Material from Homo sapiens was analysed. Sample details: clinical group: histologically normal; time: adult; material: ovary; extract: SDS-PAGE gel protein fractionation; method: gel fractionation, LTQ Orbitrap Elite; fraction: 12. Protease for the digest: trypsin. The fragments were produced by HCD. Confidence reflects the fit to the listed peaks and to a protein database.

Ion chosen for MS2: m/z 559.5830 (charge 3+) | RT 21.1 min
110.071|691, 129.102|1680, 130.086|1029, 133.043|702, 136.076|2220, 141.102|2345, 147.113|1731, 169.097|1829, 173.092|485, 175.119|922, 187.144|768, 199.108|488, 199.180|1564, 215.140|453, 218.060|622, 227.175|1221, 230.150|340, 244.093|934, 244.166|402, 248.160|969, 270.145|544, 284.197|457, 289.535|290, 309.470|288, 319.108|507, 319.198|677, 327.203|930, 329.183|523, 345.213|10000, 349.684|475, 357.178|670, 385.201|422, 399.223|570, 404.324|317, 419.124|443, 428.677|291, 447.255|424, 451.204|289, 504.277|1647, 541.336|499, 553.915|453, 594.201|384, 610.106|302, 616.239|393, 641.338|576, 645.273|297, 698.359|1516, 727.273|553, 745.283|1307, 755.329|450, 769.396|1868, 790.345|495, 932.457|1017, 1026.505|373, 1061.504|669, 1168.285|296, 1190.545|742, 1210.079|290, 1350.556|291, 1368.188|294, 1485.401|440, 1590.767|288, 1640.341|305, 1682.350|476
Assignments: 110.07 -> immonium H, 129.10 -> y1-H2O+, 130.09 -> y1-NH3+, 133.04 -> immonium C(cam), 136.08 -> immonium Y, 141.10 -> a2+, 147.11 -> y1+, 169.10 -> b2+, 173.09 -> int(AT), 218.06 -> int(GC(cam)), 230.15 -> y2-H2O+, 248.16 -> y2+, 270.15 -> b3+, 319.11 -> int(TGC(cam)), 319.20 -> y3+, 349.68 -> y7++, 385.20 -> y8++, 419.12 -> int(C(cam)EE), 447.26 -> y4+, 504.28 -> y5+, 616.24 -> b6+, 641.34 -> y6+, 698.36 -> y7+, 727.27 -> b7-H2O+, 745.28 -> b7+, 769.40 -> y8+, 790.35 -> y15++, 932.46 -> y9+, 1061.50 -> y10+, 1190.55 -> y11+
Assignment: PATGC(cam)EEYAGHGQATK
Posterior probability: 99%
Chemical formula: C69H105N21O26S
Monoisotopic mass: 1675.7260 Da
Matched intensity: 52%
Backbone bonds with an ion: 14 of 15
From protein: Golgi-associated RAB2 interactor protein 4 (GARIN4, Q8IYT1)